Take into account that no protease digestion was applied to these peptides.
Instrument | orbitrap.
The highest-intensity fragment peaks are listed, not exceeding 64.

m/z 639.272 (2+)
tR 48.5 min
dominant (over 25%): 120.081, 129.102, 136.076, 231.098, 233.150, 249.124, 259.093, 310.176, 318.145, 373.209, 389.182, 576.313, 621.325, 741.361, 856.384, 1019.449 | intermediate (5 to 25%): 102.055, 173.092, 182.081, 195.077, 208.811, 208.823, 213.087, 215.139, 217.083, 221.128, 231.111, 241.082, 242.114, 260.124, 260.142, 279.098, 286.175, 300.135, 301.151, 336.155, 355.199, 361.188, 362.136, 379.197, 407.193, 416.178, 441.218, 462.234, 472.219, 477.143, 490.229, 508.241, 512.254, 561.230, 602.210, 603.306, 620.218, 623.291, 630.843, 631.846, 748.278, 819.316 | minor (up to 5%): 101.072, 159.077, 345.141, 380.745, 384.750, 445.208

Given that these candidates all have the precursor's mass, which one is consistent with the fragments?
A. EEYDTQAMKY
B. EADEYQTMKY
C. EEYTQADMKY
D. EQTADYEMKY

A, that is, EEYDTQAMKY. The counts of b and y ions that match are 8 for A, 3 for B, 6 for C and 3 for D.

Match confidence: high
Peak identities: 136.076 (imm(Y)), 1019.449 (y8), 310.176 (y2), 856.384 (y7), 231.098 (a2), 259.093 (b2), 741.361 (y6), 512.254 (y4), 819.316 (b7-H2O), 241.082 (b2-H2O), 182.081 (y1), 102.055 (a1), 620.218 (b5-H2O), 416.178 (DTQA internal), 441.218 (y3), 623.291 (y5-NH3), 748.278 (b6-H2O), 301.151 (TQA internal), 101.072 (imm(Q)), 345.141 (DTQ internal)